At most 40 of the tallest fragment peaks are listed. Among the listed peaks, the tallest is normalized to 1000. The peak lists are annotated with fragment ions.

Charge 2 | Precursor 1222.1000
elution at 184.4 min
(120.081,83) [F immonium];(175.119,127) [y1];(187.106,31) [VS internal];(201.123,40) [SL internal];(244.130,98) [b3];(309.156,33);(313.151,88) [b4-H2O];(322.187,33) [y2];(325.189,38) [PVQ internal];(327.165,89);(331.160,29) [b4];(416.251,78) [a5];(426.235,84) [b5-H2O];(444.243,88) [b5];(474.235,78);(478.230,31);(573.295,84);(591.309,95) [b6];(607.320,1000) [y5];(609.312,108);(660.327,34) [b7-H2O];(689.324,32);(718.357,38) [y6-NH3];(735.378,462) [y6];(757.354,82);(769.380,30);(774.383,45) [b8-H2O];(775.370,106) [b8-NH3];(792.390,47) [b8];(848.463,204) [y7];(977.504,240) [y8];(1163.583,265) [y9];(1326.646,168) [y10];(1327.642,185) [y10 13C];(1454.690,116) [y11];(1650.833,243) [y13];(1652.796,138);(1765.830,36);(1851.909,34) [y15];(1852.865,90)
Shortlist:
- SGVSLFSNPVQYWEIQPSTFR picked at isotope +1 | leaning
- SGVSLFSN(+0.98)PVQYWEIQPSTFR | doubtful
Protein: Decorin (DCN, P07585)
Taxon: Homo sapiens
Measured neutral mass: 2442.185 Da (M+1 peak)

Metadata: Material from Homo sapiens was analysed. The fragments were produced by HCD.